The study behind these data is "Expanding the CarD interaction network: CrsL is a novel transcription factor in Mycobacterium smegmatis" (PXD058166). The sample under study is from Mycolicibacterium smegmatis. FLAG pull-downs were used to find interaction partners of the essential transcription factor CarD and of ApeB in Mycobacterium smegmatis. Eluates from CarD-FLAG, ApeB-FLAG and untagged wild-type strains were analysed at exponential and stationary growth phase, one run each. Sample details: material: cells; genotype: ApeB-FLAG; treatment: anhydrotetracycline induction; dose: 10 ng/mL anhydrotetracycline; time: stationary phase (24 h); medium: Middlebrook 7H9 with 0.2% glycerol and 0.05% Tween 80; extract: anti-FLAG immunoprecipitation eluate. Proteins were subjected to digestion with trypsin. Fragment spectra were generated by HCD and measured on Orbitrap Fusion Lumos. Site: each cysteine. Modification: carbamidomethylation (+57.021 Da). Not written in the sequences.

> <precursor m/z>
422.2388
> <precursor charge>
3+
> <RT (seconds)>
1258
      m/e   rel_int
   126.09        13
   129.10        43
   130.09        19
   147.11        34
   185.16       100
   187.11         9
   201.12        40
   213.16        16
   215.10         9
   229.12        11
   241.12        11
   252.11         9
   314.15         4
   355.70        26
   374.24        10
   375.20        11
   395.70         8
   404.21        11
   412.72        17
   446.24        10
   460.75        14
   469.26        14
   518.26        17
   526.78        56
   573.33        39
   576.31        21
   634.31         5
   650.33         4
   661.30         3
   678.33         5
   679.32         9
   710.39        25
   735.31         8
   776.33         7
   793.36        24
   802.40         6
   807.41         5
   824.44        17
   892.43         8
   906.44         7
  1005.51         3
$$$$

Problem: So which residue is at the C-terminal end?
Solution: Lysine, i.e. K.

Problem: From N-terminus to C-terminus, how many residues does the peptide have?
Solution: Number of residues: 11.

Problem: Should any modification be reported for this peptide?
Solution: Negative.

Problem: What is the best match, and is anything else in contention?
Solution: LVDLNHAQNIK
Match confidence: confident

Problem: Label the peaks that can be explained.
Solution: [(129.10, "y1-H2O+"), (130.09, "y1-NH3+"), (147.11, "y1+"), (185.16, "a2+"), (187.11, "internal VD-CO"), (201.12, "internal DL-CO"), (213.16, "b2+"), (215.10, "internal VD"), (229.12, "internal DL"), (252.11, "internal NH"), (314.15, "internal AQN"), (355.70, "y6++"), (374.24, "y3+"), (404.21, "y7-NH3++"), (412.72, "y7++"), (446.24, "b8++"), (460.75, "y8-NH3++"), (469.26, "y8++"), (518.26, "y9-NH3++"), (526.78, "y9++"), (573.33, "y5+"), (576.31, "y10++"), (710.39, "y6+"), (807.41, "y7-NH3+"), (824.44, "y7+"), (1005.51, "b9+")]

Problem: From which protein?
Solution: DNA-directed RNA polymerase subunit beta' (rpoC, A0QS66), residues 460 to 470.

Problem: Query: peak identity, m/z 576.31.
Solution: Assignment for m/z 576.31: y10++, i.e. the last 10 residues (VDLNHAQNIK), charge 2+.

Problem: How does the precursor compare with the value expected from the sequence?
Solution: Computed m/z 422.2385, giving +0.8 ppm error.